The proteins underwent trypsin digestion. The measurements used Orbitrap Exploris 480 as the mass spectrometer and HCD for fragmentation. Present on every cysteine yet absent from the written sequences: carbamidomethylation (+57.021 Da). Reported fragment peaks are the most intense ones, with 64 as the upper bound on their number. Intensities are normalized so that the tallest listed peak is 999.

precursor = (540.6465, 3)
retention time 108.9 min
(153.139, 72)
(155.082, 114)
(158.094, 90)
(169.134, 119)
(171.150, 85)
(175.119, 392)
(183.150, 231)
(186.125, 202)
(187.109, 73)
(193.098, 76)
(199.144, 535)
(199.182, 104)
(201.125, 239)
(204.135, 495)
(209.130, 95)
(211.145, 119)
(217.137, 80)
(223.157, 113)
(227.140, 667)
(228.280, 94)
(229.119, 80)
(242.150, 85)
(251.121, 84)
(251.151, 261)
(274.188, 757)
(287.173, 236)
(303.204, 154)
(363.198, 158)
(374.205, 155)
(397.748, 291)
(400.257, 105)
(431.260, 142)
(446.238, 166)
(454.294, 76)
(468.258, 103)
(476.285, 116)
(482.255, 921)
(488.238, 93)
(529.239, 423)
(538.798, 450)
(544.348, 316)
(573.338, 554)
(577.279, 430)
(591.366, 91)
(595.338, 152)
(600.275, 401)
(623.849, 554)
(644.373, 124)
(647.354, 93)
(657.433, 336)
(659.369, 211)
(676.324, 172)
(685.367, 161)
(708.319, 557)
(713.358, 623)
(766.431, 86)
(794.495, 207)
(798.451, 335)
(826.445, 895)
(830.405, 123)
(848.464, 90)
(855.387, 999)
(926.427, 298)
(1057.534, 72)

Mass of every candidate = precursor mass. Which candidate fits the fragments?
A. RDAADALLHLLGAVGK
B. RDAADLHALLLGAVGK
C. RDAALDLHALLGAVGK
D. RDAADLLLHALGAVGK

Candidate A, RDAADALLHLLGAVGK. Ion matches (b and y): 17 for A, 11 for B, 10 for C and 9 for D.

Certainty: 99%
Fragment ions: 186.125 y2-H2O; 187.109 y2-NH3; 204.135 y2; 223.157 internal-LH-CO; 242.150 internal-LGA; 251.151 internal-LH; 303.204 y3; 397.748 y8++; 431.260 y5; 454.294 y9++; 482.255 b9++; 529.239 b5; 538.798 b10++; 544.348 y6; 595.338 b11++; 600.275 b6; 623.849 b12++; 657.433 y7; 659.369 b13++; 685.367 a7; 713.358 b7; 794.495 y8; 798.451 a8; 826.445 b8